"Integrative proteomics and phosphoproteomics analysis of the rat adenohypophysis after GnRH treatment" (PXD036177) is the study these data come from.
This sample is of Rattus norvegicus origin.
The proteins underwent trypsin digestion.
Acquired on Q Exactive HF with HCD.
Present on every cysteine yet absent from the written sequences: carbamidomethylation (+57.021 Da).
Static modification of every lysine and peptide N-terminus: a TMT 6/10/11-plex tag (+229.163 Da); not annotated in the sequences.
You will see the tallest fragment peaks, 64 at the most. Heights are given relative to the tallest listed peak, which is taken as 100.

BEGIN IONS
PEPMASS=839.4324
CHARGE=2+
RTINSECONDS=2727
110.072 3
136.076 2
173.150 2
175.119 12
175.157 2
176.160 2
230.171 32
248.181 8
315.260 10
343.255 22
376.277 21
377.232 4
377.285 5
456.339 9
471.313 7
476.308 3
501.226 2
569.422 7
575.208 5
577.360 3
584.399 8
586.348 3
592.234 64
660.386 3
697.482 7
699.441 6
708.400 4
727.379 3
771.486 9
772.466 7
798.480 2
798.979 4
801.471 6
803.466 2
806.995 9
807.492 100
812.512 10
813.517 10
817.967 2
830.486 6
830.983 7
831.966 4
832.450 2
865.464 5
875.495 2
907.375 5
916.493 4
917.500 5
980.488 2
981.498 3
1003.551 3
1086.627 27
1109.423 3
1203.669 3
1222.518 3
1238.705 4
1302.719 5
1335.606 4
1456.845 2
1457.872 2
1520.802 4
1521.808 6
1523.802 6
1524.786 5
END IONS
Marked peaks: 175.119 [y_1 +R], 592.234 [y_4 +PCC], 907.375 [y_7 +SLD], 1222.518 [y_10 +ISD], 1335.606 [y_11 +L], 343.255 [b_1 +I], 456.339 [b_2 +L], 569.422 [b_3 +I], 771.486 [b_5 +SD], 1086.627 [b_8 +SLD], 575.208 [y_4-NH3], 315.260 [a_1], 230.171 [cleaved tag]
Call: ILISDSLDPCCR (99%)
Calculated monoisotopic mass: 1676.8429 Da
Explained intensity: 38%
Backbone bonds with an ion: 6 of 11
Protein match: D-3-phosphoglycerate dehydrogenase (Phgdh, O08651)
Taxon: Rattus norvegicus
Observed mass: 1676.850 Da